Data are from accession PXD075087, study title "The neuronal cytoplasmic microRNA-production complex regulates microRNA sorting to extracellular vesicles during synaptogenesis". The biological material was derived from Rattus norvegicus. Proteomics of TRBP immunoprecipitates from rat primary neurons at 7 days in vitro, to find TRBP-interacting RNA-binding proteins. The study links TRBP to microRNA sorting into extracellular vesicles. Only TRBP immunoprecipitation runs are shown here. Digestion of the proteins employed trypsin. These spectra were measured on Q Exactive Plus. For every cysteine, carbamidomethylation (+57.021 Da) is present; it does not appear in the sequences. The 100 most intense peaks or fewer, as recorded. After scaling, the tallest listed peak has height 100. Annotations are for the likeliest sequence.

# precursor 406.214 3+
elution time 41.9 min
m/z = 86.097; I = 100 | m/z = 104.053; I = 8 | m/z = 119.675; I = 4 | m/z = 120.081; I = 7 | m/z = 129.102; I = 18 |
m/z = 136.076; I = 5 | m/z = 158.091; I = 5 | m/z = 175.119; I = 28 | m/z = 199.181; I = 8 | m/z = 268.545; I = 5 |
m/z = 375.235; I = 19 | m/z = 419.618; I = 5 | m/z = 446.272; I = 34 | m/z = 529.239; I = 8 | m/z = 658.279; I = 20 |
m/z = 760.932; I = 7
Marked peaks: y1 +R at 175.12 | y3 +SL at 375.24 | y4 +A at 446.27 | b5 at 529.24 | b6 +E at 658.28 | y1-NH3 at 158.09 | L/I immonium at 86.10
Hits:
- ARADDELASLR 0.99
Mods: none | Theoretical neutral mass: 1215.6208 Da | Share of listed intensity explained: 76% | Cleavages seen: 5 of 10 | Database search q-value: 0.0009 | From protein: Nestin (Nes, P21263) | Residues: 54-64 | Species: Rattus norvegicus | Neutral mass: 1215.620 Da